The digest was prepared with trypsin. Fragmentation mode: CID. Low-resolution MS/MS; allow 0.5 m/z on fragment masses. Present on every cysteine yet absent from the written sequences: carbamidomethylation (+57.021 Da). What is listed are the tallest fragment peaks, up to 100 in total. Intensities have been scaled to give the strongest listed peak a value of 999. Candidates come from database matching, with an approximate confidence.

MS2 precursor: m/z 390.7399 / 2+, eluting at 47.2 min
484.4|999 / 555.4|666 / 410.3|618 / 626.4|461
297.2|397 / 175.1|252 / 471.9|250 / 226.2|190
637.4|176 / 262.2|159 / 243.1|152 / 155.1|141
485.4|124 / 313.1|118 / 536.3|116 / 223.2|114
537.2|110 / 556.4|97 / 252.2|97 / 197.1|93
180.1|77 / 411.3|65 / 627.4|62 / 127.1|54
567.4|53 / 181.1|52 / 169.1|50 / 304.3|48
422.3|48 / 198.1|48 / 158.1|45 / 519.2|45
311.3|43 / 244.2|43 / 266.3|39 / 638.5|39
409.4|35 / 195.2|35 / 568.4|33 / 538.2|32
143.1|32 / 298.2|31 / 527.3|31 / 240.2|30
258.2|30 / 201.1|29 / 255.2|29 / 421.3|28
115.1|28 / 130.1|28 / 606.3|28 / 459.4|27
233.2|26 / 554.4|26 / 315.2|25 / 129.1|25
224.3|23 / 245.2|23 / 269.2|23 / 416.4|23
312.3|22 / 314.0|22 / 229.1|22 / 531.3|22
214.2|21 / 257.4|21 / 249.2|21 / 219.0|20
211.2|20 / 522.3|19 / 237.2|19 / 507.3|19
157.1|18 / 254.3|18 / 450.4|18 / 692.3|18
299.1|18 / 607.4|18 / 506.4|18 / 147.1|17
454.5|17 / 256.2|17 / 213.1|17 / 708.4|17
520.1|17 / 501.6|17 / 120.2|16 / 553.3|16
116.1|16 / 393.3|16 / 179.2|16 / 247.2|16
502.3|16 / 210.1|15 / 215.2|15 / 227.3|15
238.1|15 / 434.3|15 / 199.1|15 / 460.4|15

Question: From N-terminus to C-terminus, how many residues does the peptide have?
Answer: 8 amino acid residues.

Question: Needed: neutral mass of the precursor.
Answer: The calculation (m/z − 1.00728) × 2 returns 779.465 Da.

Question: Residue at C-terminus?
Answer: R (arginine).

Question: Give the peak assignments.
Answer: a(2) (127.1), b(2) (155.1), y(1)-17 (158.1), y(1) (175.1), b(3) (226.2), b(4) (297.2), b(5) (410.3), b(5) iso1 (411.3), y(4) (484.4), y(4) iso1 (485.4), y(5) (555.4), y(5) iso1 (556.4), b(7) (606.3), y(6) (626.4), y(6) iso1 (627.4)

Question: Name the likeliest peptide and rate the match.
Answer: GPAAIPVR 99%